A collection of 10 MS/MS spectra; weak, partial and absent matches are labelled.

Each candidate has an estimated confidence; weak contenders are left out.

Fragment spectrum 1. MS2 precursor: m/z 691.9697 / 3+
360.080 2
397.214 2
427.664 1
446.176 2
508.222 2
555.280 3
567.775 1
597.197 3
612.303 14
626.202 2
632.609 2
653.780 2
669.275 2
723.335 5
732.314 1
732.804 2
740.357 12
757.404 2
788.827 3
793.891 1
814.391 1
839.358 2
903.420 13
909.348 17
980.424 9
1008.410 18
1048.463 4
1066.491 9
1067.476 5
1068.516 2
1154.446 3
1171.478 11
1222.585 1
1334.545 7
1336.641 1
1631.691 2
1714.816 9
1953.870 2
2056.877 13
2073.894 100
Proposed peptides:
- C(+119.00)HAGHLNGVYYQGGTYSK, highly likely, 85%
Elemental formula: C89H128N26O28S2; Source protein: Fibrinogen gamma chain (FGG, P02679); Protein's organism: Homo sapiens; Precursor neutral mass: 2072.887 Da; Stretches of unproven order: C1-H2, A3-G4, H5-L6, Y16-K18
Peak identities:
2073.894 parent
1008.410 b9
909.348 b8
612.303 y6
903.420 y8
740.357 y7
1171.478 b10
1714.816 y16
980.424 a9
1066.491 y9
1334.545 b11
723.335 y7-NH3
1048.463 y9-H2O
555.280 y5
1154.446 b10-NH3
788.827 b14++
397.214 y3
360.080 b2
446.176 b8-H2O++
839.358 b15++
1222.585 y11
793.891 y14++
1336.641 y12

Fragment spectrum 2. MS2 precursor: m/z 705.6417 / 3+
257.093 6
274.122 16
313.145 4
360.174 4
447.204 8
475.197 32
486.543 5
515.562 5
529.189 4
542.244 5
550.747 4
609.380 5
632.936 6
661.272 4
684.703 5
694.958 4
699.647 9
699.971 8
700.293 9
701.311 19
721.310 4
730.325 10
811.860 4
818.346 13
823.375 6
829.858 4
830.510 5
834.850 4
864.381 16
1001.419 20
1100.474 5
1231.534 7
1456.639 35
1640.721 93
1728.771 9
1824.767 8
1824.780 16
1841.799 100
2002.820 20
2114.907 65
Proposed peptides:
- LC(+57.02)NSPSPQMN(-17.03)GKPC(+57.02)EGEAR, about even, 40%
Precursor neutral mass: 2113.903 Da
Peak identities:
1841.799 y17
1640.721 y15
2114.907 parent
1456.639 y13
475.197 b4
1001.419 y18++
864.381 y16++
274.122 b2
818.346 y7
699.647 parent-H2O+++
699.971 parent-NH3+++
1824.767 y17-NH3
447.204 a4
1231.534 y11
1100.474 y10
811.860 y15-H2O++
550.747 y10++
360.174 a3

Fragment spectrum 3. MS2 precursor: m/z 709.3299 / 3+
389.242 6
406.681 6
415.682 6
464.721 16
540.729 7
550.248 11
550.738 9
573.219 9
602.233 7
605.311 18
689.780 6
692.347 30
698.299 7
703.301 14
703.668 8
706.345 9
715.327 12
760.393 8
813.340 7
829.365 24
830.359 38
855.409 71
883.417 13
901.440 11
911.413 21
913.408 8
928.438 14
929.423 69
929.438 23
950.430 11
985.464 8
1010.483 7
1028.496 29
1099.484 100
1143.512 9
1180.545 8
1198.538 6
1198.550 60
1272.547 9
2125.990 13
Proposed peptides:
- QVKDN(+0.98)ENVVN(+0.98)EYSSELEK, more likely than not, 75%
- Q(+0.98)VKDNENVVN(+0.98)EYSSELEK, less likely, 10%
Source protein: Fibrinogen beta chain (FGB, P02675); Protein's organism: Homo sapiens; Precursor neutral mass: 2124.968 Da
Peak identities for the leading candidate:
1099.484 y9
855.409 y7
1198.550 y10
692.347 y6
829.365 b7
911.413 b8-NH3
605.311 y5
464.721 b8++
928.438 b8
2125.990 parent
715.327 b6
550.248 y9++
706.345 y12++
703.668 parent-NH3+++
1180.545 y10-H2O
1010.483 b9-NH3
698.299 b6-NH3
389.242 y3
406.681 b7-NH3++

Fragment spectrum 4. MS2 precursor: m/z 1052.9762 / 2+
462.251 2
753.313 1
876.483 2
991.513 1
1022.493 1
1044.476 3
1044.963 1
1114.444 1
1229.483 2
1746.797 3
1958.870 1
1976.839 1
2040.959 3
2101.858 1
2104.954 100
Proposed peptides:
- DDKHEQDM(+15.99)VN(+0.98)GIMLSVEK, highly likely, 90%
Elemental formula: C86H141N23O34S2; Source protein: Apolipoprotein B-100 (APOB, P04114); Protein's organism: Homo sapiens; Precursor neutral mass: 2103.938 Da; Stretches of unproven order: D1-K3, H4-Q6, D7-V9, G11-L14, S15-E17
Peak identities:
2104.954 parent
1746.797 y15
1044.476 parent-NH3++
876.483 y8
462.251 y4
1229.483 b10
1958.870 b17
753.313 b6
1114.444 b9
991.513 y9

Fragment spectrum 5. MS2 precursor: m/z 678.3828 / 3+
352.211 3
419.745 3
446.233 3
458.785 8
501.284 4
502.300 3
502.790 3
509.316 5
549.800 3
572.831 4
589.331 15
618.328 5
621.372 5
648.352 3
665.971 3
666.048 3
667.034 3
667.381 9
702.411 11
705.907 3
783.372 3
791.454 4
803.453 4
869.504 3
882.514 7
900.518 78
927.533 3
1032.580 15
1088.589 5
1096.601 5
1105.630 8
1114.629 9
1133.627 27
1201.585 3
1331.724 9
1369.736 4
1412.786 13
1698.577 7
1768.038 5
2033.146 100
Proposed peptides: unidentified
Precursor neutral mass: 2032.127 Da

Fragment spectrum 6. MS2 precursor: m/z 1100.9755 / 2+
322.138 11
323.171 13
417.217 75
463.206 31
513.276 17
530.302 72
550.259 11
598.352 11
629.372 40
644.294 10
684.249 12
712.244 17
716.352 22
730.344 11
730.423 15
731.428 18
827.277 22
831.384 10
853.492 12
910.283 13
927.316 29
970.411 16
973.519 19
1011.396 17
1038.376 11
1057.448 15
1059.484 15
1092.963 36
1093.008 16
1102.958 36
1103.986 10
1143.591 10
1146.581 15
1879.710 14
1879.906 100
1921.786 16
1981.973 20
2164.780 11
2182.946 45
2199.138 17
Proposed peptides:
- (+27.99)-VYC(+57.02)DM(+15.99)NTENGGWTVIQNR, less likely, 35%
Precursor neutral mass: 2199.936 Da
Peak identities:
417.217 y3
530.302 y4
629.372 y5
827.277 b6
973.519 y8
513.276 y4-NH3
730.423 y6

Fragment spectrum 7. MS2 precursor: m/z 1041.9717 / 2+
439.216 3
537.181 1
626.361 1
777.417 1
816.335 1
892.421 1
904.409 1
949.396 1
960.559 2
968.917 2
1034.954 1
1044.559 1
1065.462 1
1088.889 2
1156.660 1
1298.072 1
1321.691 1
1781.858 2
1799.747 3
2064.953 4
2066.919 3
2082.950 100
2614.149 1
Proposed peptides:
- VLAVNQENEHLMEDYEK with a sodium ion in place of a proton (+21.982 Da); the site is not settled, about even, 40%
Precursor neutral mass: 2081.929 Da
Peak identities:
1799.747 y14
439.216 y3
968.917 b16++
949.396 y7
904.409 b15++

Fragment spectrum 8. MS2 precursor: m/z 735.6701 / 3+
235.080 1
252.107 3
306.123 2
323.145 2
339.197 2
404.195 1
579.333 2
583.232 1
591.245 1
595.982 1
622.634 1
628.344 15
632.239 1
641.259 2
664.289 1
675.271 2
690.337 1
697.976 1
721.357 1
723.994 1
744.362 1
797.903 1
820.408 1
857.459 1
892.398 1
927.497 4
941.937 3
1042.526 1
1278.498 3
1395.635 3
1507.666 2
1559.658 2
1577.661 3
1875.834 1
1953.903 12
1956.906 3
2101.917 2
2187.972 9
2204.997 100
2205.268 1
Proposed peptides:
- NHAVVC(+57.02)QGC(+57.02)HN(+0.98)AIDPEVQR, highly likely, 85%
Elemental formula: C89H141N31O31S2; Source protein: Testin (TES, Q9UGI8); Protein's organism: Homo sapiens; Precursor neutral mass: 2203.988 Da; Stretches of unproven order: N1-H2, V5-H10, I13-D14, P15-R19
Peak identities:
2204.997 parent
628.344 y5
1953.903 y17
927.497 y8
1577.661 b14
941.937 y16++
1278.498 b11
252.107 b2
323.145 b3
675.271 b12++
1507.666 y13-NH3
306.123 b3-NH3
1559.658 b14-H2O
1042.526 y9
892.398 y15++
664.289 b6-NH3
235.080 b2-NH3

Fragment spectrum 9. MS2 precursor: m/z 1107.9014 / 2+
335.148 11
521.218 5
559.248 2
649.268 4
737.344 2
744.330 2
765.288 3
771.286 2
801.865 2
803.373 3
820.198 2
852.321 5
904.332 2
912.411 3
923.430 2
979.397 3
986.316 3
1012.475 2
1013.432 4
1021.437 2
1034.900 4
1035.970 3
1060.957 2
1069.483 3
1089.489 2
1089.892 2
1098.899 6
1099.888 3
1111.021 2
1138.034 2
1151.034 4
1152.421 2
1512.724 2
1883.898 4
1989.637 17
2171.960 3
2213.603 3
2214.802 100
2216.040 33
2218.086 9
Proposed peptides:
- LLC(+57.02)N(+0.98)GDNDC(+57.02)GDQSDEAN(+0.98)C(+57.02)R, more likely than not, 80%
Precursor neutral mass: 2213.788 Da
Peak identities:
2214.802 parent
335.148 y2
1098.899 parent-H2O++
521.218 y4
852.321 y7
765.288 y6
986.316 y17-NH3++
771.286 b7-NH3
559.248 b5
1152.421 y10

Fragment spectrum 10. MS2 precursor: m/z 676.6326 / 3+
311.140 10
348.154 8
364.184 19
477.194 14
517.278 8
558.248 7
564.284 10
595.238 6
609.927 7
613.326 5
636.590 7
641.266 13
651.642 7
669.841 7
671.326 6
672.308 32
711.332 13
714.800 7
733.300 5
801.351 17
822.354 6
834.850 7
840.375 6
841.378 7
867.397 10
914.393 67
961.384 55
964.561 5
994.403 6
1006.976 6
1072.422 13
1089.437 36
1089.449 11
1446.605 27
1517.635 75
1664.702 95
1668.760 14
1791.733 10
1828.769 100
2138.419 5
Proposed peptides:
- TVYFAEEVQC(+57.02)EGN(-17.03)SFHK, more likely than not, 70%
Precursor neutral mass: 2026.876 Da
Peak identities:
1664.702 y14
1517.635 y13
914.393 y15++
961.384 y8
1089.437 y9
672.308 y6
1446.605 y12
364.184 b3
801.351 y7
477.194 int. FAEE
1072.422 y9-NH3
711.332 b6
564.284 b5-H2O
311.140 int. YF
348.154 int. FAE
714.800 y12-H2O++
609.927 y15+++
822.354 b7-H2O
840.375 b7

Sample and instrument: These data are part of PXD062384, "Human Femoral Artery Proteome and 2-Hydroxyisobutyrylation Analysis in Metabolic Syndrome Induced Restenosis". The sample originates from Homo sapiens. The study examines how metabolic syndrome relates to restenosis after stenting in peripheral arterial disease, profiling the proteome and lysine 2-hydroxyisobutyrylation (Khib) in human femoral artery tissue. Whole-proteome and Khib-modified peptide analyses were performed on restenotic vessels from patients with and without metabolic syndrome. Digest: trypsin. The instrument in this experiment was timsTOF Pro. Fragments with a clear isotope pattern were recalculated as singly charged ions.